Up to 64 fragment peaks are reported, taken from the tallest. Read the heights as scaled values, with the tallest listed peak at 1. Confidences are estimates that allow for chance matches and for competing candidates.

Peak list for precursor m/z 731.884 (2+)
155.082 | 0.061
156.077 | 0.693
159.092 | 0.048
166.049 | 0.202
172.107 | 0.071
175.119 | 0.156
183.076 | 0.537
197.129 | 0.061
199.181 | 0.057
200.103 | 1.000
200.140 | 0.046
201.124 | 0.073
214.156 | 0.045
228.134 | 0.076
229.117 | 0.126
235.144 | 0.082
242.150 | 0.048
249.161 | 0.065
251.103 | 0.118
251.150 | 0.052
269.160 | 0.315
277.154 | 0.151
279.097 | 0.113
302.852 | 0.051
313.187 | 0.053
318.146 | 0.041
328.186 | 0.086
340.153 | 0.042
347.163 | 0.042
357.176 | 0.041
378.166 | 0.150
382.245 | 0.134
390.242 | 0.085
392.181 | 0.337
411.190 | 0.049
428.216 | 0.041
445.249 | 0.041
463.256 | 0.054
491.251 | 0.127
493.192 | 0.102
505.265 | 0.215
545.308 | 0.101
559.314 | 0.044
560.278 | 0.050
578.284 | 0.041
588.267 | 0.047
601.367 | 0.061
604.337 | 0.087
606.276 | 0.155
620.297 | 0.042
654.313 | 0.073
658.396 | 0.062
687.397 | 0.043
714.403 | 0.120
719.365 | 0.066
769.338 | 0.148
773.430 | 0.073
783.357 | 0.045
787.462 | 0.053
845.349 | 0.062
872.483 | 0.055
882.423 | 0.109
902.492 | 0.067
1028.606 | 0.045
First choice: AQLDYVDLYLIH - 99%
Modifications: none; Molecular formula: C69H103N15O20; Monoisotopic mass: 1461.7504 Da; Bond coverage: 9 of 11; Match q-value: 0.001; Species: Homo sapiens; Cleavage: one end was not made by the enzyme; Order not fixed by the main ion series: A1-Q2, V6-D7
Marked peaks: {"y1+": 156.077, "y2+": 269.160, "y3+": 382.245, "y4+": 545.308, "y5+": 658.396, "y7+": 872.483, "b2+": 200.103, "b3+": 313.187, "b4+": 428.216, "y2-H2O+": 251.150, "b2-NH3+": 183.076, "b4-NH3+": 411.190, "a2+": 172.107, "internal LD-CO": 201.124, "internal QL-CO": 214.156, "internal LD": 229.117, "internal QL": 242.150, "internal LY-CO": 249.161, "internal DY-CO": 251.103, "internal LY": 277.154, "internal DY": 279.097, "internal VDL": 328.186, "internal QLD": 357.176, "internal DYV": 378.166, "internal LDY": 392.181, "internal LDYV": 491.251, "internal DYVD": 493.192, "internal DLYL": 505.265}

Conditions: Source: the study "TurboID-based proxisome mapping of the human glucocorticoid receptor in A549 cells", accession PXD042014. Species of origin: Homo sapiens. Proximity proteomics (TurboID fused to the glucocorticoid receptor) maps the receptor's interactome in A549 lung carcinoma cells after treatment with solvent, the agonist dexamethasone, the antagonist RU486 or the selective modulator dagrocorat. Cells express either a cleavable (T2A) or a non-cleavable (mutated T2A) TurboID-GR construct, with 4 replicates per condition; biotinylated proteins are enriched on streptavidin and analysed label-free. Sample details: strain: A549; material: cells; extract: streptavidin pull-down of biotinylated proteins. The protein sample was treated with trypsin for digestion. Acquired on Q Exactive HF with HCD.